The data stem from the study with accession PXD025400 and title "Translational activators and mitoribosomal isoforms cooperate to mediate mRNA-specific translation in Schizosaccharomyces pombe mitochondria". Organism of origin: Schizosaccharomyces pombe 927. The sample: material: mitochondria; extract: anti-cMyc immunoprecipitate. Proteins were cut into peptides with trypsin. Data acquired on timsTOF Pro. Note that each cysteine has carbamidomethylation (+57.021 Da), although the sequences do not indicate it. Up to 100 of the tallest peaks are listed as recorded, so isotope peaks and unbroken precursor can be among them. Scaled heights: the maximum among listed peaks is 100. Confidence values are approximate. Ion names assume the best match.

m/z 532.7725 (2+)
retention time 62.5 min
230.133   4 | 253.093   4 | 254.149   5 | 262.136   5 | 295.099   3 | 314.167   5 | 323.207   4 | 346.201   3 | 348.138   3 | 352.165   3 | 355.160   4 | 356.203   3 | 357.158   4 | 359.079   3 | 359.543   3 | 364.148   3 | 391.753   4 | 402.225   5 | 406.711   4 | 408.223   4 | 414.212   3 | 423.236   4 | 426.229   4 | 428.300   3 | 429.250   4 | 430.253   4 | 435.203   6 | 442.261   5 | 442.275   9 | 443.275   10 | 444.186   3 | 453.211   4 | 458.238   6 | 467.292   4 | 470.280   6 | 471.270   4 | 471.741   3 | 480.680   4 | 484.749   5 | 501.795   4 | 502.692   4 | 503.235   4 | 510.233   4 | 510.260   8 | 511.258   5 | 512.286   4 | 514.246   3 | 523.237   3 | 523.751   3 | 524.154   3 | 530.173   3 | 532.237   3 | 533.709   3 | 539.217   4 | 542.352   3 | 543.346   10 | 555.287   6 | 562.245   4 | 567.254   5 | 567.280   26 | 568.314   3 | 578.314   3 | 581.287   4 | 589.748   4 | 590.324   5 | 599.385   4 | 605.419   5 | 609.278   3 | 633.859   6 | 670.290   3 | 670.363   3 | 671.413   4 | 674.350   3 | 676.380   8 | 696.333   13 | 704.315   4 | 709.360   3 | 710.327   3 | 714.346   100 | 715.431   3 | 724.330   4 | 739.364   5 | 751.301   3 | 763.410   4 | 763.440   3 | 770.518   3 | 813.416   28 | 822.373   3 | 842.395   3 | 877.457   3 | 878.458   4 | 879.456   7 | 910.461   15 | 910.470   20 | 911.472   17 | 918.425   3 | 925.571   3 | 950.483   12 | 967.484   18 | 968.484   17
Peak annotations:
y2: 262.14
y4: 510.26
y5: 567.28
y6: 714.35
y7: 813.42
y8: 910.47
y9: 967.48
b6: 555.29
b9: 918.43
y6-H2O: 696.33
GPV internal: 254.15
FGF internal: 352.17
FTD internal: 364.15
FGFT internal: 453.21
y8 isotope: 911.47
y9 isotope: 968.48
Putative peptide: PGPVFGFTDK, probability 99%
Calculated monoisotopic mass: 1063.5338 Da
Error: -3.2 ppm
Matched intensity: 43%
Cleavages seen: 8 of 9
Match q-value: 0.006
Source protein: L-type lectin-like domain-containing protein C126.08c (SPCC126.08c, O94401)
Position in protein: 115-124
Taxon: Schizosaccharomyces pombe
Neutral mass: 1063.530 Da
Residues the ladder does not order: F7-T8